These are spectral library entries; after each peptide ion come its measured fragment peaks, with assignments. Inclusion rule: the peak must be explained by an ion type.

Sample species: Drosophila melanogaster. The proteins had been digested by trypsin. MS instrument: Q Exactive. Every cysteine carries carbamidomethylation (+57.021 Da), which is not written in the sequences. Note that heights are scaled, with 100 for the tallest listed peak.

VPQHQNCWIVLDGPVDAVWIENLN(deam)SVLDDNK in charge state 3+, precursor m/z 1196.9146
{129.10, 8} y1-H2O
{155.08, 3} internal GP
{159.09, 19} imm. W
{169.13, 12} a2
{197.13, 5} b2
{226.12, 4} internal PQ
{228.13, 13} internal NL
{244.13, 4} y2-NH3
{261.15, 23} y2
{272.17, 16} internal WI-CO
{300.17, 6} internal WI
{312.15, 8} internal PVD
{369.17, 14} internal DGPV
{376.18, 20} y3
{383.19, 4} internal LDGP
{482.26, 7} internal PVDAV
{491.21, 42} y4
{604.30, 27} y5
{703.36, 23} y6
{772.37, 5} y7-H2O
{790.40, 39} y7
{864.37, 7} b7
{905.42, 82} y8
{956.95, 6} b17-NH3++
{1015.00, 5} b18++
{1018.50, 17} y9
{1050.46, 18} b8
{1132.54, 21} y10
{1163.54, 100} b9
{1244.56, 9} y11-NH3
{1261.58, 34} y11
{1262.61, 75} b10
{1374.66, 22} y12
{1375.67, 36} b11
{1490.71, 17} b12
Conf.: very strong

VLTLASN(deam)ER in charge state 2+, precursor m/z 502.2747
{102.06, 6} imm. E
{158.09, 6} y1-NH3
{175.12, 45} y1
{185.16, 60} a2
{213.16, 34} b2
{296.20, 9} b3-H2O
{304.16, 100} y2
{314.21, 13} b3
{401.17, 5} y3-H2O
{419.19, 6} y3
{506.22, 18} y4
{577.26, 44} y5
{690.34, 28} y6
{791.39, 67} y7
Conf.: very strong